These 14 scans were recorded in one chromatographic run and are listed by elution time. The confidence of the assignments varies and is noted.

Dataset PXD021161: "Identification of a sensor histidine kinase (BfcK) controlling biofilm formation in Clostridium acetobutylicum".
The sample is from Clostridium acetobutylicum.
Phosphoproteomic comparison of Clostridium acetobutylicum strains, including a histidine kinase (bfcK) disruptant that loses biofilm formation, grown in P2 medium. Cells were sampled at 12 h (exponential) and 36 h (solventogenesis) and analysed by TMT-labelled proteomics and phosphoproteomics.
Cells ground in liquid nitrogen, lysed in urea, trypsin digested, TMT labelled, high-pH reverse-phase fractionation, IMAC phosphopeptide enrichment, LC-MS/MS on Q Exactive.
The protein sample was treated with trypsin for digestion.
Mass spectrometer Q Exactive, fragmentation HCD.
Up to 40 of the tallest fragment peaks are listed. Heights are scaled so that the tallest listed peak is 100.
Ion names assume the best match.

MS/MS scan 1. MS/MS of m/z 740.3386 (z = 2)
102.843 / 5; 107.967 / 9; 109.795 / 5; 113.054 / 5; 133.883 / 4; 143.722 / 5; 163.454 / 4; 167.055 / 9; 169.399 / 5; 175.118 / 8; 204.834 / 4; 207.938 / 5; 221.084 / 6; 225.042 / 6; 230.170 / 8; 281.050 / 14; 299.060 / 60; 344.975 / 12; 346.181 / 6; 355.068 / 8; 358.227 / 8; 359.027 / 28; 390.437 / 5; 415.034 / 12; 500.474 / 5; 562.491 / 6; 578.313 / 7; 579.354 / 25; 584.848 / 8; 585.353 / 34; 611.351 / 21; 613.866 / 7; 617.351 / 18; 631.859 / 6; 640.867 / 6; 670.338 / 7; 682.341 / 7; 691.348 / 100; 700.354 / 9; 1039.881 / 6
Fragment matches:
| m/z | ion |
|---|---|
| 175.118 | y1 |
| 346.181 | y3 |
| 358.227 | b1 |
| 585.353 | b4 |
| 691.348 | parent-H3PO4²⁺ |
| 230.170 | whole tag |
Peptide call: [+229.1629]-QVGAAC[+57.0215]HT[+79.9663]GNR, probability 0.90
Precursor error: -1.8 ppm
Explained intensity: 32%
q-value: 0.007

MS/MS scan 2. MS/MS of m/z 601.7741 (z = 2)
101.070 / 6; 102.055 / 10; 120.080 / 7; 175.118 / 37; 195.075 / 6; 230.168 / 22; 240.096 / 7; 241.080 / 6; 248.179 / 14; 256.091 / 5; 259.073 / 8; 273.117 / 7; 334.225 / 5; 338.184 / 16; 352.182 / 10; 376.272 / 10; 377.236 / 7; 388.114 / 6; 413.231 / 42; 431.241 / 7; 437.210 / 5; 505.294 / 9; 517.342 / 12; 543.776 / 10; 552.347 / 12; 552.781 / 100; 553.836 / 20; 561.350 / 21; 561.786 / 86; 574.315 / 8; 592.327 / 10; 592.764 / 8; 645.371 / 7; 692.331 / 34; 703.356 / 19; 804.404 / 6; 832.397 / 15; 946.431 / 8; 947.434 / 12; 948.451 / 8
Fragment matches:
| m/z | ion |
|---|---|
| 175.118 | y1 |
| 437.210 | y3 |
| 692.331 | y6 |
| 273.117 | y2-NH3 |
| 413.231 | b3-H3PO4 |
| 552.781 | parent-H3PO4²⁺ |
| 592.764 | parent-H2O²⁺ |
| 120.080 | immonium F |
| 230.168 | whole tag |
Peptide call: [+229.1629]-GGS[+79.9663]PSAFDR, probability 0.90
Precursor error: +0.4 ppm
Explained intensity: 40%
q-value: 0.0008

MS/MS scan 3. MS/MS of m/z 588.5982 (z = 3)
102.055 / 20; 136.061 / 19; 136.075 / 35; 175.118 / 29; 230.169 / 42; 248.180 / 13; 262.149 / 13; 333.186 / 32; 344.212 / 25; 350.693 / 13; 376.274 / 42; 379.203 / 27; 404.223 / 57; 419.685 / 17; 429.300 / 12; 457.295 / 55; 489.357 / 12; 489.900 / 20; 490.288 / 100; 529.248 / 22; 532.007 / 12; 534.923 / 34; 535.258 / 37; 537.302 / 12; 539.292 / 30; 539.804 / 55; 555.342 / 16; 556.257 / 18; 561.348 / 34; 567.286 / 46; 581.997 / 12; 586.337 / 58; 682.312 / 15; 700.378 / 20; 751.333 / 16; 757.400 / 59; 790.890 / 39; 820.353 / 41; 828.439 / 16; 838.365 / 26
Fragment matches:
| m/z | ion |
|---|---|
| 175.118 | y1 |
| 262.149 | y2 |
| 333.186 | y3 |
| 404.223 | y4 |
| 567.286 | y5 |
| 682.312 | y6 |
| 344.212 | b1 |
| 457.295 | b2 |
| 586.337 | b3 |
| 700.378 | b4 |
| 757.400 | b5 |
| 828.439 | b6 |
| 751.333 | y7-H3PO4 |
| 838.365 | y8-H3PO4 |
| 419.685 | y8-H3PO4²⁺ |
| 429.300 | a2 |
| 102.055 | immonium E |
| 136.075 | immonium Y |
| 230.169 | whole tag |
Peptide call: [+229.1629]-NIENGASS[+79.9663]DYAASR, probability 0.90; or [+229.1629]-NIENGAS[+79.9663]SDYAASR, probability 0.05
Precursor error: +0.1 ppm
Explained intensity: 49%

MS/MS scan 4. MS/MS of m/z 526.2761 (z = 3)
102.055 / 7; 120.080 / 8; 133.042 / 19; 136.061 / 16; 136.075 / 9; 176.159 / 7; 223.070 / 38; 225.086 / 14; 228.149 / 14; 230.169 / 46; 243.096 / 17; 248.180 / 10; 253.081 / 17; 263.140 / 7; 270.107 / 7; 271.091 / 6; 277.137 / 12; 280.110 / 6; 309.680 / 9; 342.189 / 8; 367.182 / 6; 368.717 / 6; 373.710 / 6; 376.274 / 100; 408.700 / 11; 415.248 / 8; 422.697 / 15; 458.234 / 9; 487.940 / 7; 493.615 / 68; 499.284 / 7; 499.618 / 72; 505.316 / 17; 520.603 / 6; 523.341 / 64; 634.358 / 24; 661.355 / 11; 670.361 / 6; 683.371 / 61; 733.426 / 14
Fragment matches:
| m/z | ion |
|---|---|
| 376.274 | y1 |
| 505.316 | y2 |
| 634.358 | y3 |
| 733.426 | y4 |
| 342.189 | y6³⁺ |
| 277.137 | b2²⁺ |
| 422.697 | b4²⁺ |
| 228.149 | b2-H3PO4²⁺ |
| 309.680 | b3-H3PO4²⁺ |
| 373.710 | b4-H3PO4²⁺ |
| 493.615 | parent-H3PO4³⁺ |
| 520.603 | parent-NH3³⁺ |
| 102.055 | immonium E |
| 136.075 | immonium Y |
| 230.169 | whole tag |
Peptide call: [+229.1629]-RS[+79.9663]YQVEEK[+229.1629], probability 0.99
Precursor error: +0.1 ppm
Explained intensity: 45%
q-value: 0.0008

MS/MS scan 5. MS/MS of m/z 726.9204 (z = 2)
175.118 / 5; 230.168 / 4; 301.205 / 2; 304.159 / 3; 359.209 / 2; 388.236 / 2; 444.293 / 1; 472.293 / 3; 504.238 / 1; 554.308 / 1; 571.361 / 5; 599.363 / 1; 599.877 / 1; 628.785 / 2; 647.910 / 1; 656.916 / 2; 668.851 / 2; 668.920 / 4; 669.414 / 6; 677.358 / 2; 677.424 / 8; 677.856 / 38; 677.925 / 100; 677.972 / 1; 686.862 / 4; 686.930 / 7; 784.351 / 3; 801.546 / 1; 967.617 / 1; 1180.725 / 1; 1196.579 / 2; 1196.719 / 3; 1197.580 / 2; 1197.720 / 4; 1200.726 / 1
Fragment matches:
| m/z | ion |
|---|---|
| 175.118 | y1 |
| 444.293 | y4 |
| 801.546 | y5 |
| 301.205 | b1 |
| 388.236 | b2 |
| 967.617 | y7-H3PO4 |
| 554.308 | b4-H3PO4 |
| 1180.725 | b8-H3PO4 |
| 677.925 | parent-H3PO4²⁺ |
| 230.168 | whole tag |
Peptide call: [+229.1629]-ASPS[+79.9663]K[+229.1629]GVIR, probability 0.95
Precursor error: -0.3 ppm
Explained intensity: 52%
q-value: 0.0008

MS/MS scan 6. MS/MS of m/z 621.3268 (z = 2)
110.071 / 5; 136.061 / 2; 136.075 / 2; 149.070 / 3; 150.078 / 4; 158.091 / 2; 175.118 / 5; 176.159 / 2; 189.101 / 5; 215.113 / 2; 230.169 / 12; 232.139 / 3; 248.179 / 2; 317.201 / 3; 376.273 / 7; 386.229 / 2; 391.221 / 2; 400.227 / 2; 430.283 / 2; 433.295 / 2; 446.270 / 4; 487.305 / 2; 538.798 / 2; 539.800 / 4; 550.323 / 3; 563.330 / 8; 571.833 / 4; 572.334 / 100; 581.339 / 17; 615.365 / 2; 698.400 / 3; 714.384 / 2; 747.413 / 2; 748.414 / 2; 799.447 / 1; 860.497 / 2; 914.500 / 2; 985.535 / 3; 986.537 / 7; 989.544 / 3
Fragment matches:
| m/z | ion |
|---|---|
| 175.118 | y1 |
| 232.139 | y2 |
| 446.270 | y4 |
| 317.201 | b1 |
| 430.283 | b2 |
| 487.305 | b3 |
| 615.365 | b4 |
| 158.091 | y1-NH3 |
| 215.113 | y2-NH3 |
| 714.384 | y7-H3PO4 |
| 698.400 | b5-H3PO4 |
| 799.447 | b6-H3PO4 |
| 572.334 | parent-H3PO4²⁺ |
| 230.169 | whole tag |
Peptide call: [+229.1629]-SIGQT[+79.9663]TLGR, probability 0.98
Precursor error: +0.9 ppm
Explained intensity: 60%
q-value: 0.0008

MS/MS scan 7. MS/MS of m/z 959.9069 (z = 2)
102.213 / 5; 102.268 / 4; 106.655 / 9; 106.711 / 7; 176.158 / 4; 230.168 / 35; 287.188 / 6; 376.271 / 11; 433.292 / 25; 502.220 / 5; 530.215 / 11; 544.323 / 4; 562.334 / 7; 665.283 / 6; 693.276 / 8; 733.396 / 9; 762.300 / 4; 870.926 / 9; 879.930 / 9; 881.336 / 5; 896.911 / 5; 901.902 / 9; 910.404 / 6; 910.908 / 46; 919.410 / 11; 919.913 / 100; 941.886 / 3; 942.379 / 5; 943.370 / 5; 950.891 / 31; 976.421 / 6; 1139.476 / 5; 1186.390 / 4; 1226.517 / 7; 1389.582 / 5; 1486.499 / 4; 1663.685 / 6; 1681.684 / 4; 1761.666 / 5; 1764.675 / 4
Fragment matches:
| m/z | ion |
|---|---|
| 376.271 | y1 |
| 433.292 | y2 |
| 562.334 | y3 |
| 733.396 | y5 |
| 976.421 | y6 |
| 1139.476 | y7 |
| 1226.517 | y8 |
| 1389.582 | y9 |
| 287.188 | b1 |
| 530.215 | b2 |
| 693.276 | b3 |
| 943.370 | b5 |
| 1186.390 | b6 |
| 1486.499 | b9 |
| 544.323 | y3-H2O |
| 762.300 | b4-H2O |
| 502.220 | a2 |
| 665.283 | a3 |
| 910.908 | parent-H3PO4²⁺ |
| 950.891 | parent-H2O²⁺ |
| 230.168 | whole tag |
Peptide call: [+229.1629]-GY[+79.9663]YSYY[+79.9663]GNEGK[+229.1629], probability 0.99
Precursor error: -0.0 ppm
Explained intensity: 54%
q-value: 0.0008

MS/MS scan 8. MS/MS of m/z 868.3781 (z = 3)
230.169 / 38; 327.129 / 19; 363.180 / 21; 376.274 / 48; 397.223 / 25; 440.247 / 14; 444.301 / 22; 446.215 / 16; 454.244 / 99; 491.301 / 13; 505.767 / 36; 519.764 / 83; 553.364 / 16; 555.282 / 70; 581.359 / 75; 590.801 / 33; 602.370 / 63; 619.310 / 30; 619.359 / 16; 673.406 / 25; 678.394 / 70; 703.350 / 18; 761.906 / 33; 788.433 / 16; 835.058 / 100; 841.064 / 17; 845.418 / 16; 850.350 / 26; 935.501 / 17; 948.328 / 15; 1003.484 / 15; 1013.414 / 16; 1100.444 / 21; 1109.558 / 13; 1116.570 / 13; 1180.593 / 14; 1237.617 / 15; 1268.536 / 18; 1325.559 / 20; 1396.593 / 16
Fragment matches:
| m/z | ion |
|---|---|
| 363.180 | y3 |
| 948.328 | y8 |
| 444.301 | b2 |
| 581.359 | b3 |
| 397.223 | b5²⁺ |
| 454.244 | b6²⁺ |
| 519.764 | b7²⁺ |
| 1109.558 | b8 |
| 555.282 | b8²⁺ |
| 1180.593 | b9 |
| 590.801 | b9²⁺ |
| 1237.617 | b10 |
| 619.310 | b10²⁺ |
| 703.350 | b12²⁺ |
| 446.215 | y4-H3PO4 |
| 850.350 | y8-H3PO4 |
| 1013.414 | y9-H3PO4 |
| 1100.444 | y10-H3PO4 |
| 1268.536 | y12-H3PO4 |
| 1325.559 | y13-H3PO4 |
| 1396.593 | y14-H3PO4 |
| 553.364 | a3 |
| 327.129 | int. PDN |
| 230.169 | whole tag |
Peptide call: [+229.1629]-TLHPDNMAAGPASYGMTDT[+79.9663]MGR, probability 0.95
Precursor error: -3.6 ppm
Explained intensity: 59%

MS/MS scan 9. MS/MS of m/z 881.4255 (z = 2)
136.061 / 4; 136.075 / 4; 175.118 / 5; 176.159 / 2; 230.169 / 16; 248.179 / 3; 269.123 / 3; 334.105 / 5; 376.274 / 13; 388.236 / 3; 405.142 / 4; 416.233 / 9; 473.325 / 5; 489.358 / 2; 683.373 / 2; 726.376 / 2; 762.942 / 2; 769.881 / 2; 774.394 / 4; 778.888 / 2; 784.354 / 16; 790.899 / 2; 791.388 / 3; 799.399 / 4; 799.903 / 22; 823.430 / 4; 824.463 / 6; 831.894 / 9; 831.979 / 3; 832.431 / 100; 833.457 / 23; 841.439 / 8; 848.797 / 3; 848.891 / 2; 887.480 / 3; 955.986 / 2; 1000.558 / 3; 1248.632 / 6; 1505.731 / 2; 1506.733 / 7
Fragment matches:
| m/z | ion |
|---|---|
| 175.118 | y1 |
| 416.233 | b2 |
| 774.394 | b5 |
| 887.480 | b6 |
| 1000.558 | b7 |
| 1248.632 | y10-H3PO4 |
| 388.236 | a2 |
| 832.431 | parent-H3PO4²⁺ |
| 136.075 | immonium Y |
| 230.169 | whole tag |
Peptide call: [+229.1629]-GEPFNIIQYES[+79.9663]R, probability 0.90
Precursor error: +1.5 ppm
Explained intensity: 48%

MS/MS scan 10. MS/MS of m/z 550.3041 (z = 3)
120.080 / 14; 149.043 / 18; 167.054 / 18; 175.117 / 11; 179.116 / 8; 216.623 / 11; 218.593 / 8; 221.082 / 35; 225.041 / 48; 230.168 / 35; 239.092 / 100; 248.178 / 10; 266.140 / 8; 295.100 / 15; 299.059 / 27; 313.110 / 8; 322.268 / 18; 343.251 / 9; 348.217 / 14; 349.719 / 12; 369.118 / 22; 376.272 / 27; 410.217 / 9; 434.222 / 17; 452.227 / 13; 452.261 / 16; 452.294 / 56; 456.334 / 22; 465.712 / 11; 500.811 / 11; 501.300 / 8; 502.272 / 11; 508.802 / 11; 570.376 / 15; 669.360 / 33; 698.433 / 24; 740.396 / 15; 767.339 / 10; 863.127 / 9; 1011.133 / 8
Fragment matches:
| m/z | ion |
|---|---|
| 175.117 | y1 |
| 767.339 | y6 |
| 343.251 | b1 |
| 456.334 | b2 |
| 570.376 | b3 |
| 698.433 | b4 |
| 669.360 | y6-H3PO4 |
| 740.396 | y7-H3PO4 |
| 230.168 | whole tag |
Peptide call: [+229.1629]-LLNQLAPNS[+79.9663]LTR, probability 0.55; or [+229.1629]-LLNQLAPNSLT[+79.9663]R, probability 0.40

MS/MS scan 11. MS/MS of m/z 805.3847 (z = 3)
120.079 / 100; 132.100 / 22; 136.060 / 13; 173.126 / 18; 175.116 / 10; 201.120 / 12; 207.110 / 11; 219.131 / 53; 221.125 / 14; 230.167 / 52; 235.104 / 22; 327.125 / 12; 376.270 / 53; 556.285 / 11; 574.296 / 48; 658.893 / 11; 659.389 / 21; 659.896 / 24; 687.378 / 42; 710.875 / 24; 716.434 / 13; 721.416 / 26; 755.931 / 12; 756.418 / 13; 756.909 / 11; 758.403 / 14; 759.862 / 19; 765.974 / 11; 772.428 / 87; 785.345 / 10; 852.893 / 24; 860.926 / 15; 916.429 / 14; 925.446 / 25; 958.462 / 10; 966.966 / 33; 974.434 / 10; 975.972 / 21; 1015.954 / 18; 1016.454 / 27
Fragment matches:
| m/z | ion |
|---|---|
| 132.100 | y1 |
| 219.131 | y2 |
| 574.296 | b4 |
| 687.378 | b5 |
| 759.862 | b9²⁺ |
| 852.893 | b11²⁺ |
| 974.434 | b13²⁺ |
| 201.120 | y2-H2O |
| 556.285 | b4-H2O |
| 916.429 | b7-H3PO4 |
| 710.875 | b9-H3PO4²⁺ |
| 860.926 | b12-H3PO4²⁺ |
| 925.446 | b13-H3PO4²⁺ |
| 975.972 | b14-H3PO4²⁺ |
| 1015.954 | b14-H2O²⁺ |
| 1016.454 | b14-NH3²⁺ |
| 207.110 | int. FS-CO |
| 235.104 | int. FS |
| 120.079 | immonium F |
| 230.167 | whole tag |
Peptide call: [+229.1629]-GEGTIC[+57.0215]S[+79.9663]FK[+229.1629]GENETFSL, probability 0.99
Precursor error: +1.8 ppm
Explained intensity: 58%
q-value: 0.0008

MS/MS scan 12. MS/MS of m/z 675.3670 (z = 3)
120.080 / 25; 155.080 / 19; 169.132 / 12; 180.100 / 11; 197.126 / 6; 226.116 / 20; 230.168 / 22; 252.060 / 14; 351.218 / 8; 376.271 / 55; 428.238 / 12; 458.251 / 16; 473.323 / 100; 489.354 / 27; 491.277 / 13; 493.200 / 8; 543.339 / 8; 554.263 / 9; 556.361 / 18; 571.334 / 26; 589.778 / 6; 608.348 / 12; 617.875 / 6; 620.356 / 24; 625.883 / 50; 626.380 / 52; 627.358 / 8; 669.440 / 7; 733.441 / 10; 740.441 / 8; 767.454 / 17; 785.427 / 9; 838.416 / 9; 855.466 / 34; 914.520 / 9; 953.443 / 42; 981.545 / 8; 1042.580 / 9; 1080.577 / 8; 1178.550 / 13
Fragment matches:
| m/z | ion |
|---|---|
| 376.271 | y1 |
| 473.323 | y2 |
| 620.356 | y3 |
| 733.441 | y4 |
| 838.416 | b6 |
| 953.443 | b7 |
| 1178.550 | b10 |
| 556.361 | y3-CH4SO |
| 669.440 | y4-CH4SO |
| 627.358 | b5-H3PO4 |
| 740.441 | b6-H3PO4 |
| 855.466 | b7-H3PO4 |
| 1080.577 | b10-H3PO4 |
| 155.080 | int. PG |
| 226.116 | int. PGA |
| 230.168 | whole tag |
Peptide call: [+229.1629]-TLS[+79.9663]GGLDPGALIM[+15.9949]PK[+229.1629], probability 0.65; or [+229.1629]-T[+79.9663]LSGGLDPGALIM[+15.9949]PK[+229.1629], probability 0.30

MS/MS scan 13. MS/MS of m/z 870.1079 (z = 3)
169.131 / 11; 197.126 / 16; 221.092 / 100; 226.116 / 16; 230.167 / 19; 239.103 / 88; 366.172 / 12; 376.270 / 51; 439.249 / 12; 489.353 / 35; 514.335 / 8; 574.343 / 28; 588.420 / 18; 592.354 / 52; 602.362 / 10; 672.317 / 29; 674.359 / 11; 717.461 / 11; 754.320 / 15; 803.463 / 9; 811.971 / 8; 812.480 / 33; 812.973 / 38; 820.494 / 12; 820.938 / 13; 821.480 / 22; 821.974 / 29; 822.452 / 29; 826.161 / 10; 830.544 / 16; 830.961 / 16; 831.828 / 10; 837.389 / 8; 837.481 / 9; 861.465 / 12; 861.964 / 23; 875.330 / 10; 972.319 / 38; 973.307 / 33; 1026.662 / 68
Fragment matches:
| m/z | ion |
|---|---|
| 376.270 | y1 |
| 489.353 | y2 |
| 588.420 | y3 |
| 717.461 | y4 |
| 830.544 | y5 |
| 1026.662 | y7 |
| 972.319 | b6 |
| 439.249 | int. PVLE |
| 230.167 | whole tag |
Peptide call: [+229.1629]-C[+57.0215]S[+79.9663]DNGEPQGTAGVPVLEVIK[+229.1629], probability 0.85
Precursor error: -0.1 ppm
Explained intensity: 27%

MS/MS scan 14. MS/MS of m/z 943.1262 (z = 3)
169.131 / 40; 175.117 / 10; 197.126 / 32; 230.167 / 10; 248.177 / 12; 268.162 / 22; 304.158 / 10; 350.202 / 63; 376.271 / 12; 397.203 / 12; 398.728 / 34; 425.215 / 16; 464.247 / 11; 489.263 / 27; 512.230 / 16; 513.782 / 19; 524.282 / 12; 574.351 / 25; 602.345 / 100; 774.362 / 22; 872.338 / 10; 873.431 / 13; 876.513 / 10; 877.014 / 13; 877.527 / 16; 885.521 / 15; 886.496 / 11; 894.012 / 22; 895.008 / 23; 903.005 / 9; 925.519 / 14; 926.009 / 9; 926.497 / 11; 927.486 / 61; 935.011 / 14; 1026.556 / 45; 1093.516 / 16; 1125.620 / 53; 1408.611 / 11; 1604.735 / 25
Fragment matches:
| m/z | ion |
|---|---|
| 175.117 | y1 |
| 304.158 | y2 |
| 872.338 | y7 |
| 489.263 | b2 |
| 602.345 | b3 |
| 927.486 | b6 |
| 1026.556 | b7 |
| 1125.620 | b8 |
| 774.362 | y7-H3PO4 |
| 873.431 | y8-H3PO4 |
| 1093.516 | y10-H3PO4 |
| 1408.611 | y13-H3PO4 |
| 1604.735 | y15-H3PO4 |
| 574.351 | a3 |
| 169.131 | int. VP-CO |
| 197.126 | int. VP |
| 268.162 | int. PVA |
| 397.203 | int. PVAE |
| 425.215 | int. PPMV |
| 512.230 | int. PVAED |
| 524.282 | int. PPMVV |
| 230.167 | whole tag |
Peptide call: [+229.1629]-VC[+57.0215]IPPMVVPVAEDGYVTSS[+79.9663]NVER, probability 0.45; or [+229.1629]-VC[+57.0215]IPPMVVPVAEDGYVTS[+79.9663]SNVER, probability 0.30; or [+229.1629]-VC[+57.0215]IPPMVVPVAEDGYVT[+79.9663]SSNVER, probability 0.20